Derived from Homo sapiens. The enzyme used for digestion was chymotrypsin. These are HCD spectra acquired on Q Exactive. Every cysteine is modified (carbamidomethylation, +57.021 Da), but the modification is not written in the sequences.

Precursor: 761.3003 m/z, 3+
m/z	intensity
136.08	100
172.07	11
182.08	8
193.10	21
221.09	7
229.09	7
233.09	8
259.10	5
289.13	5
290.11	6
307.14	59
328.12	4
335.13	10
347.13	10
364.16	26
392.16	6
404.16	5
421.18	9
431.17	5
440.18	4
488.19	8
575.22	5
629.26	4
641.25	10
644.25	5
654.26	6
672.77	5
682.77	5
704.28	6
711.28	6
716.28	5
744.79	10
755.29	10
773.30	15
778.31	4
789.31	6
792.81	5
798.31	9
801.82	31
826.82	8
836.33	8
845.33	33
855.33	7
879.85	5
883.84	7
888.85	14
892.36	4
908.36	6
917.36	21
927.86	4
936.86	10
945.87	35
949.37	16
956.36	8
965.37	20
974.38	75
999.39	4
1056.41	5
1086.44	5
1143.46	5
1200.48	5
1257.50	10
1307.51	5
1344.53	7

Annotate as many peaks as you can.
136.08 Imm-Y, 172.07 b3, 182.08 y1, 221.09 y2-H2O, 259.10 int. GGGS, 307.14 a4, 335.13 b4, 364.16 a5, 392.16 b5, 431.17 b6-H2O, 440.18 y5, 488.19 b7-H2O, 575.22 b8-H2O, 629.26 y16++, 641.25 y8, 672.77 y17++, 704.28 y27+++, 716.28 y18++, 744.79 y19++, 755.29 prec-H2O+++, 773.30 y20++, 778.31 y9, 792.81 y21-H2O++, 801.82 y21++, 836.33 y22-H2O++, 845.33 y22++, 879.85 y23-H2O++, 888.85 y23++, 892.36 y11, 908.36 y24-H2O++, 917.36 y24++, 936.86 y25-H2O++, 945.87 y25++, 949.37 y12, 956.36 b26-H2O++, 965.37 b26++, 974.38 y26++, 1086.44 y13, 1143.46 y14, 1200.48 y15, 1257.50 y16, 1344.53 y17

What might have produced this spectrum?
GGGYGGGSSGGGSSGGGHGGGHGGSSGGGY, probability 99%